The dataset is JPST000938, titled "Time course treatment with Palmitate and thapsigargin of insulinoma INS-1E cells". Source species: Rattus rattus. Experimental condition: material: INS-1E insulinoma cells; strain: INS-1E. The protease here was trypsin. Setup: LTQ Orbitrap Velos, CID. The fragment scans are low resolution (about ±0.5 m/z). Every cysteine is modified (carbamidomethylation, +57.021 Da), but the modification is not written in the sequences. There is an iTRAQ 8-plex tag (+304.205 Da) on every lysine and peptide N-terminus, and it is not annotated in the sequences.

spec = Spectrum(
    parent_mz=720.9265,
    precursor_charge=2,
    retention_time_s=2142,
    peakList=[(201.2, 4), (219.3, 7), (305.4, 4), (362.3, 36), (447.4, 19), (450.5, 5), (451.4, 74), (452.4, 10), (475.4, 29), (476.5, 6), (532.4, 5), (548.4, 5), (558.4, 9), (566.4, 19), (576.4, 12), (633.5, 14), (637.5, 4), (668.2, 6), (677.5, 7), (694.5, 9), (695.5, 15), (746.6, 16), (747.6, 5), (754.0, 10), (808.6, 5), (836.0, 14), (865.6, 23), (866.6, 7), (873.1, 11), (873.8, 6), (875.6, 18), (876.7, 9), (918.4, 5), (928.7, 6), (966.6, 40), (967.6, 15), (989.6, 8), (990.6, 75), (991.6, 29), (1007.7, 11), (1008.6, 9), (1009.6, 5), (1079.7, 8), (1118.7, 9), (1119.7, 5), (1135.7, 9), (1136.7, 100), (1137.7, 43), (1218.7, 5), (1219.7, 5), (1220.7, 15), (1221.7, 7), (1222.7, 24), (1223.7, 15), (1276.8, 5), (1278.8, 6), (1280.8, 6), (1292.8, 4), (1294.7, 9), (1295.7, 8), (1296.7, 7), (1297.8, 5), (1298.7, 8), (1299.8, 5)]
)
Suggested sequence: GITGIEDK - 99%
PTMs: only the fixed ones
Molecular formula: C49[13C]14H109N15[15N]2O20
Theoretical neutral mass: 1439.8445 Da
Error: -4.2 ppm
Bond coverage: 7 of 7
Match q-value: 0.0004
Source protein: Transketolase (Tkt, P50137)
Residues: 247-254
Peaks accounted for:
b(1) 362.3
a(2) 447.4
y(1) 451.4
y(1) iso1 452.4
b(2) 475.4
b(2) iso1 476.5
b(3)-18 558.4
y(2) 566.4
b(3) 576.4
b(4) 633.5
y(3)-18 677.5
y(3) 695.5
b(5) 746.6
b(5) iso1 747.6
y(4) 808.6
y(5) 865.6
y(5) iso1 866.6
b(6) 875.6
b(6) iso1 876.7
y(6) 966.6
y(6) iso1 967.6
b(7) 990.6
b(7) iso1 991.6
y(7) 1079.7